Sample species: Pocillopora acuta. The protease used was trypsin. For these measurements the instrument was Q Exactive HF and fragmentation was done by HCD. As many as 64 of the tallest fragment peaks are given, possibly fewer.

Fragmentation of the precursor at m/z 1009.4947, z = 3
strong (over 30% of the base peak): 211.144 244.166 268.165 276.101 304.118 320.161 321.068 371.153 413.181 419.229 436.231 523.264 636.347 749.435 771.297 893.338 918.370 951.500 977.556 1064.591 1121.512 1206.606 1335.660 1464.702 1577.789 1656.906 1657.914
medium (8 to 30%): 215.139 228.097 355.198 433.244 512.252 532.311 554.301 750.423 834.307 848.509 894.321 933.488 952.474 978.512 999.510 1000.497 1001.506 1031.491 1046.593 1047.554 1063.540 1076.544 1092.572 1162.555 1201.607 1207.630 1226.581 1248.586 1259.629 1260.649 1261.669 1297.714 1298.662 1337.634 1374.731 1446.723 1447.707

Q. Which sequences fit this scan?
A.
- ITAFVPNDGC(+57.02)LNFIEENDEVLISGFGR - 99%

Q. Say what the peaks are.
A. 215.14 b2; 268.17 b3-H2O; 320.16 int(TAF); 419.23 int(TAFV); 433.24 b4; 436.23 y4; 523.26 y5; 532.31 b5; 636.35 y6; 749.44 y7; 848.51 y8; 977.56 y9; 1092.57 y10; 1206.61 y11; 1335.66 y12; 1464.70 y13; 1577.79 y14

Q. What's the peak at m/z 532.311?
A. m/z 532.311 is labelled b5, which refers to the first 5 residues (ITAFV), charge 1+.

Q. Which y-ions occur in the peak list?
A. y4, y5, y6, y7, y8, y9, y10, y11, y12, y13 and y14.